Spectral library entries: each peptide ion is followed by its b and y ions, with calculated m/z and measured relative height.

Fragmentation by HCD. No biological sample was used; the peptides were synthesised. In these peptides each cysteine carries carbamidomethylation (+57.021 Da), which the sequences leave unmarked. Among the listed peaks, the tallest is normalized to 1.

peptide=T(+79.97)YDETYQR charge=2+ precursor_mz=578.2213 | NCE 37
974.421; 0.44 (y7)
811.358; 0.86 (y6)
696.331; 1.00 (y5)
567.289; 0.43 (y4)
466.241; 0.20 (y3)
303.178; 0.10 (y2)
175.119; 0.22 (y1)

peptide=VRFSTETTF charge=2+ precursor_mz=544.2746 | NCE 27
922.463; 0.94 (b8)
821.415; 0.96 (b7)
720.367; 0.76 (b6)
591.325; 0.14 (b5)
490.277; 0.06 (b4)
461.735; 0.04 (b8++)
411.211; 0.07 (b7++)
403.245; 0.02 (b3)
368.182; 0.05 (y3)
360.687; 0.03 (b6++)
267.134; 0.72 (y2)
256.177; 0.07 (b2)
166.086; 1.00 (y1)

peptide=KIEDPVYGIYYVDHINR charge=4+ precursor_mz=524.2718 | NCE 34
1249.632; 0.03 (y10)
1079.527; 0.36 (y8)
916.464; 0.61 (y7)
903.459; 0.04 (b15++)
902.462; 0.08 (b8)
845.440; 0.03 (b7)
753.400; 0.68 (y6)
706.852; 0.31 (y11++)
682.377; 0.80 (b6)
654.332; 0.64 (y5)
625.320; 0.53 (y10++)
596.809; 0.13 (y9++)
583.309; 0.61 (b5)
540.267; 0.88 (y8++)
539.305; 0.74 (y4)
508.277; 0.04 (b9++)
486.256; 1.00 (b4)
471.570; 0.03 (y11+++)
458.735; 0.52 (y7++)
451.735; 0.02 (b8++)
423.224; 0.02 (b7++)
402.246; 0.18 (y3)
377.204; 0.20 (y6++)
371.229; 0.29 (b3)
360.514; 0.02 (y8+++)
327.670; 0.05 (y5++)
292.158; 0.05 (b5++)
289.162; 0.22 (y2)
270.156; 0.07 (y4++)
242.186; 0.03 (b2)
175.119; 0.27 (y1)

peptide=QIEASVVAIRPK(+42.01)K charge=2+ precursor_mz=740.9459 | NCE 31
1239.742; 0.82 (y11)
1110.699; 0.50 (y10)
1067.621; 0.06 (b10)
1039.662; 0.55 (y9)
952.630; 0.39 (y8)
853.562; 1.00 (y7)
754.493; 0.60 (y6)
683.456; 0.20 (y5)
667.893; 0.05 (b12++)
620.375; 0.05 (y11++)
570.372; 0.20 (y4)
555.853; 0.06 (y10++)
414.271; 0.13 (y3)
371.193; 0.15 (b3)
317.218; 0.03 (y2)
242.150; 0.28 (b2)
147.113; 0.03 (y1)